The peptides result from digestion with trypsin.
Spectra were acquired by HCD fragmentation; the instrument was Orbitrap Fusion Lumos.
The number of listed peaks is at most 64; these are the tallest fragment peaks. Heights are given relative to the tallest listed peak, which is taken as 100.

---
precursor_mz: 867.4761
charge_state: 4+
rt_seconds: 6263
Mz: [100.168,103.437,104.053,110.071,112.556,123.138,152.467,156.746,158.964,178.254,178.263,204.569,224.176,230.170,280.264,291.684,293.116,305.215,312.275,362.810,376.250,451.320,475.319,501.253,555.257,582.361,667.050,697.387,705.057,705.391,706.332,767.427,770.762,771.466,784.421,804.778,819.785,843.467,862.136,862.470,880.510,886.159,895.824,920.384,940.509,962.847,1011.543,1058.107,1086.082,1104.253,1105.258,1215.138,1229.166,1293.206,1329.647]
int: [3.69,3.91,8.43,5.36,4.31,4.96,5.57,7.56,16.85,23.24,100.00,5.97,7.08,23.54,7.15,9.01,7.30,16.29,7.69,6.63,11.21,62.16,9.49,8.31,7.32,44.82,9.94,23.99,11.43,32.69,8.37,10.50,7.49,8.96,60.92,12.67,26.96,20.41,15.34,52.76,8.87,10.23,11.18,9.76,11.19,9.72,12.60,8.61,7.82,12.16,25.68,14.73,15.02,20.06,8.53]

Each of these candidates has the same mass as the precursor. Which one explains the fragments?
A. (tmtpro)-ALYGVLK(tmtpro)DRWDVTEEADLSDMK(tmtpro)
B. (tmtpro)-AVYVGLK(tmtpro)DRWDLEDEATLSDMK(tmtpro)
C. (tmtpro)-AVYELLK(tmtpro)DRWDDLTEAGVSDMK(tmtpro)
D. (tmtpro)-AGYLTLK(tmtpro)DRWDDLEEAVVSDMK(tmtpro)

Option C, (tmtpro)-AVYELLK(tmtpro)DRWDDLTEAGVSDMK(tmtpro).

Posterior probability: 99%
Assignments: M immonium 104.053; y2(2+) 291.684; whole tag 305.215; b1 376.250; y1 451.320; b2 475.319; y2 582.361; y3 697.387; b12(3+) 705.057; b4 767.427; y4 784.421; b17(3+) 862.136; b5 880.510; y6 940.509; y7 1011.543